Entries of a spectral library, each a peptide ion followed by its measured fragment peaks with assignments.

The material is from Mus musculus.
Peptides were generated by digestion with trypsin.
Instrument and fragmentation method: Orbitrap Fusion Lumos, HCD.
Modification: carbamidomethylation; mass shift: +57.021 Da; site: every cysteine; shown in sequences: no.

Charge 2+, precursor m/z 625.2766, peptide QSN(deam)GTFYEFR
120.080 (34) (immonium F)
129.101 (28)
136.075 (93) (immonium Y)
149.469 (28)
167.018 (26)
171.076 (20)
173.486 (35)
173.504 (30)
175.118 (54) (y1)
176.019 (25)
178.052 (84)
199.070 (20) (b2-NH3)
210.024 (73)
216.097 (25) (b2)
217.136 (29)
235.058 (23)
260.040 (21)
288.202 (34)
304.162 (29)
313.114 (31) (b3-H2O)
322.187 (78) (y2)
451.227 (40) (y3)
454.153 (28)
490.224 (68)
545.302 (40)
589.294 (63)
602.329 (22)
614.294 (100) (y4)
616.273 (92) (parent-H2O^2)
708.367 (51)
752.360 (79)
761.364 (85) (y5)
769.339 (29)
837.409 (37)
862.404 (36) (y6)
919.434 (57) (y7)
947.437 (22)
1022.384 (36)
1034.457 (68) (y8)
1121.479 (33) (y9)
Est. probability: 99%

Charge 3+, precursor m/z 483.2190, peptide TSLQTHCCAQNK
129.065 (61)
129.101 (64) (y1-H2O)
136.075 (43)
143.081 (25)
147.076 (37)
147.112 (25) (y1)
161.091 (100) (a2)
173.128 (44)
173.494 (49)
189.086 (54) (b2)
226.118 (26)
235.143 (60)
242.149 (24)
261.155 (46) (y2)
290.081 (26)
343.671 (33)
344.163 (26)
386.548 (31)
386.883 (42)
439.893 (33)
459.190 (39) (y7^2)
476.902 (71)
477.237 (89)
501.269 (30)
509.714 (58) (y8^2)
544.294 (37)
556.793 (36)
563.799 (63)
564.736 (41) (y9-H2O^2)
565.233 (83) (y9-NH3^2)
570.811 (33)
576.288 (57)
579.320 (78)
620.282 (26) (y5)
630.285 (81) (y10^2)
673.801 (64) (y11^2)
704.347 (99)
780.313 (68) (y6)
917.374 (45) (y7)
1018.421 (46) (y8)
Est. probability: 99%

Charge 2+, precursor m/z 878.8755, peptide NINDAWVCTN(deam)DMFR
129.102 (14)
136.075 (29)
159.091 (11) (immonium W)
173.488 (67)
173.507 (20)
175.118 (26) (y1)
178.052 (11)
200.139 (100) (a2)
210.024 (25)
228.134 (41) (b2)
230.076 (24) (ND internal)
240.133 (11)
301.113 (30) (NDA internal)
343.234 (11)
453.228 (32) (y3)
457.204 (22) (b4)
487.193 (16) (NDAW internal)
500.280 (13)
511.219 (19) (b5-NH3)
528.241 (19) (b5)
568.256 (64) (y4)
683.284 (35) (y5)
714.319 (12) (b6)
768.378 (10)
784.334 (28) (y6)
796.453 (40)
797.471 (12)
813.404 (10)
837.387 (24)
895.528 (20)
944.362 (90) (y7)
1033.512 (54)
1043.431 (85) (y8)
1094.666 (21)
1120.546 (19)
1229.510 (61) (y9)
1235.568 (25)
1300.551 (20) (y10)
1336.614 (12)
1529.629 (14) (y12)
Est. probability: 99%

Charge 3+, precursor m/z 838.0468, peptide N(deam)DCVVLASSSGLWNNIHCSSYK
120.080 (13)
129.102 (14) (y1-H2O)
133.043 (14) (immonium C(cam))
147.112 (11) (y1)
173.091 (18)
173.497 (100)
183.076 (12)
185.164 (15)
201.086 (13)
210.025 (15)
213.159 (15)
232.111 (12)
234.144 (33)
260.105 (14)
300.083 (36)
347.228 (19)
363.096 (15) (a3)
391.092 (47) (b3)
399.150 (37)
490.161 (31) (b4)
589.229 (16) (b5)
592.294 (15)
644.274 (19) (y5)
731.467 (19)
753.382 (16)
781.335 (28) (y6)
783.353 (12) (y13^2)
827.380 (20)
836.418 (12)
870.400 (20) (y15^2)
870.896 (29) (y15^2 13C)
905.914 (32) (y16^2)
906.419 (41) (y16^2 13C)
962.453 (29) (y17^2)
1008.467 (14) (y8)
1011.989 (22) (y18^2)
1012.492 (35) (y18^2 13C)
1122.508 (28) (y9)
1123.498 (14)
1309.587 (11)
Est. probability: 98%